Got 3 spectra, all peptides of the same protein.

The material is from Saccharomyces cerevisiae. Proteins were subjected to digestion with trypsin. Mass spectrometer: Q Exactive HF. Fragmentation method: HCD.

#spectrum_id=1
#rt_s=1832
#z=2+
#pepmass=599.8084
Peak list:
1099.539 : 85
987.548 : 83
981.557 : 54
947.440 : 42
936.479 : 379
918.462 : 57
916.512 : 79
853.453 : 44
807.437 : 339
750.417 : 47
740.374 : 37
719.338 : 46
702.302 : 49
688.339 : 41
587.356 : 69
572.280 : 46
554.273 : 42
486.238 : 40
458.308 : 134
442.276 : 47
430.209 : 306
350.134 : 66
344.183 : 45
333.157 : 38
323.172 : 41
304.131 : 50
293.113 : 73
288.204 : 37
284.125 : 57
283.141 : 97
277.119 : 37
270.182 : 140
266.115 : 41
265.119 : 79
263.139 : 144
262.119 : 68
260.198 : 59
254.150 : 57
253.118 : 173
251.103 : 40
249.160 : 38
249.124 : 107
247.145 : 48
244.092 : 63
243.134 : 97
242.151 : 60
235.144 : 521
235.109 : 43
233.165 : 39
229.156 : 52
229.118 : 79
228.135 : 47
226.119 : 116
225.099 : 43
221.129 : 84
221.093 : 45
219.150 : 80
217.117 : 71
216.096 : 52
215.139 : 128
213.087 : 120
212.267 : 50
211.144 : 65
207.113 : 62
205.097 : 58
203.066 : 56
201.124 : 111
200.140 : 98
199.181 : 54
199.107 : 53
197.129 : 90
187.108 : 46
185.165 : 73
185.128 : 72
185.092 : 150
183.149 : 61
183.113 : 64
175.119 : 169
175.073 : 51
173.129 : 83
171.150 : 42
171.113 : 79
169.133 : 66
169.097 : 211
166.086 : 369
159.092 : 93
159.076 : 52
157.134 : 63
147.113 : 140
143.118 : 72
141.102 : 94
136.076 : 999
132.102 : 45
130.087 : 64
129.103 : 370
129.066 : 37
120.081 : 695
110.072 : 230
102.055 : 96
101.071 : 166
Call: VYEGYEGLLR (very strong)
Annotated peaks:
mz,ion
102.06,imm(E)
136.08,imm(Y)
175.12,y1+
235.14,a2+
263.14,b2+
288.20,y2+
350.13,int YEG
458.31,y4+
587.36,y5+
750.42,y6+
807.44,y7+
918.46,y8-H2O+
936.48,y8+
1099.54,y9+

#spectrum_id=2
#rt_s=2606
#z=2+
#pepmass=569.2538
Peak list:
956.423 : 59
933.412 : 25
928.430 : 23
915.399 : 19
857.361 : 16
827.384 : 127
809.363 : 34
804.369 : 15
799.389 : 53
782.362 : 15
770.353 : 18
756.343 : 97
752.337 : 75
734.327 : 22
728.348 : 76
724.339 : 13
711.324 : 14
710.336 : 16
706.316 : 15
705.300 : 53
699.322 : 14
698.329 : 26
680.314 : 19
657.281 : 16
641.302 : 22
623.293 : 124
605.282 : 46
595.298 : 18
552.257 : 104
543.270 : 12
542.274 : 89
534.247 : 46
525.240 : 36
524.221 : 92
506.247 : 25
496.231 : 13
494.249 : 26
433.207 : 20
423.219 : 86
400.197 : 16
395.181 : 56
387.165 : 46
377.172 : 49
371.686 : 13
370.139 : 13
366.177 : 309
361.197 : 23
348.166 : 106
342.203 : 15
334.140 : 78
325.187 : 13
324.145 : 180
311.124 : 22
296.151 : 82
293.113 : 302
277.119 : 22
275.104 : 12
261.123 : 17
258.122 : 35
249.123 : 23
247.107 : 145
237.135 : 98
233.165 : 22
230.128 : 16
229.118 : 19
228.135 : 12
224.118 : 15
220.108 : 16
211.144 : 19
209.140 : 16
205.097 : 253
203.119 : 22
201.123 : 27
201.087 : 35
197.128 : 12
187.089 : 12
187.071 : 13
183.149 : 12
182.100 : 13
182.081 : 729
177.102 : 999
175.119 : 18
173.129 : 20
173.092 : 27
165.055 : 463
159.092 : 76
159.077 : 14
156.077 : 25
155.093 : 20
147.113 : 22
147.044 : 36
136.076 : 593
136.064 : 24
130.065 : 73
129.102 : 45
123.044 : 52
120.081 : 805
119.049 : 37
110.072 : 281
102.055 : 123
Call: GFEVHWAEY (very strong)
Annotated peaks:
mz,ion
102.06,imm(E)
110.07,imm(H)
120.08,imm(F)
136.08,imm(Y)
159.09,imm(W)
173.09,int AE-CO
177.10,a2+
182.08,y1+
187.09,b2-H2O+
201.09,int AE
201.12,int EV-CO
205.10,b2+
209.14,int VH-CO
229.12,int EV
230.13,int WA-CO
237.14,int VH
249.12,int FE-CO
258.12,int WA
277.12,int FE
293.11,y2-H2O+
296.15,int HW-CO
311.12,y2+
324.15,int HW
334.14,b3+
348.17,int EVH-H2O
366.18,int EVH
387.17,int WAE
395.18,int HWA
433.21,b4+
494.25,int VHWA
552.26,b5-H2O+
705.30,y5+
728.35,a6+
756.34,b6+
799.39,a7+
804.37,y6+
827.38,b7+
915.40,y7-H2O+
928.43,a8+
933.41,y7+
956.42,b8+

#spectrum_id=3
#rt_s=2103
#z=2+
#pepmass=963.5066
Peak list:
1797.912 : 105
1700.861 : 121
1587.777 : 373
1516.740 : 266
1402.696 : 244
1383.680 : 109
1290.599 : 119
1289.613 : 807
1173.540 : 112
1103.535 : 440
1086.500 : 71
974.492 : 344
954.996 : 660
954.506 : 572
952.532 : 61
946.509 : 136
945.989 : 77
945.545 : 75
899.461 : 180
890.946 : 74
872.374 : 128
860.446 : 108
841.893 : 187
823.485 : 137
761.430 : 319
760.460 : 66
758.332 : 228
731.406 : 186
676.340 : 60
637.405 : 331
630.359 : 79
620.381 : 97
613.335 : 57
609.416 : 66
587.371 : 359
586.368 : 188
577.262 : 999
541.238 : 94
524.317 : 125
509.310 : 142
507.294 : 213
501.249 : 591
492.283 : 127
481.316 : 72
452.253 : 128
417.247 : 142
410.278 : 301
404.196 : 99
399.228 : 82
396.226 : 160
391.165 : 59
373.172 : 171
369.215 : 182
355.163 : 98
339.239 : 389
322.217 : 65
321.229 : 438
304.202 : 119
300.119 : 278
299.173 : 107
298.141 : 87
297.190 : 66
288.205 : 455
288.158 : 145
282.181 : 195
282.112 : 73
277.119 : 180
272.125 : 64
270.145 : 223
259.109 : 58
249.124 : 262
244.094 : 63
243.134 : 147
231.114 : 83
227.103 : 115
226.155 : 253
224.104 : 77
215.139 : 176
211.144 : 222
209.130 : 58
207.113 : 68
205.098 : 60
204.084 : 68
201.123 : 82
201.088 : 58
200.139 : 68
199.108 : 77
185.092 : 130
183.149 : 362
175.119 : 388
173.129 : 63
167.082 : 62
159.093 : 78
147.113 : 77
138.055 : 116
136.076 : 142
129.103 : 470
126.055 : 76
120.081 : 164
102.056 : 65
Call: KPIANLWENETNVELR (very strong)
Annotated peaks:
mz,ion
102.06,imm(E)
159.09,imm(W)
175.12,y1+
183.15,int PI-CO
209.13,b2-NH3+
211.14,int PI
215.14,int EL-CO
226.16,b2+
243.13,int EL
244.09,int EN
282.18,int PIA
288.21,y2+
299.17,int IAN
321.23,b3-H2O+
322.22,b3-NH3+
339.24,b3+
396.23,int PIAN
410.28,b4+
417.25,y3+
507.29,b5-NH3+
509.31,int PIANL
524.32,b5+
613.34,y5-NH3+
620.38,b6-NH3+
630.36,y5+
637.41,b6+
731.41,y6+
823.49,b7+
860.45,y7+
890.95,y15-NH3++
899.46,y15++
952.53,b8+
954.51,prec-H2O++
955.00,prec-NH3++
974.49,y8+
1086.50,y9-NH3+
1103.54,y9+
1289.61,y10+
1402.70,y11+
1516.74,y12+
1587.78,y13+
1700.86,y14+
1797.91,y15+

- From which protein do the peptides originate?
  ATP-dependent 6-phosphofructokinase subunit alpha (PFK1, P16861).

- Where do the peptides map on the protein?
  VYEGYEGLLR (241-250), KPIANLWENETNVELR (937-952), GFEVHWAEY (954-962).

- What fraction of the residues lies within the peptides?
  Coverage: 35 of 987 residues, 4%.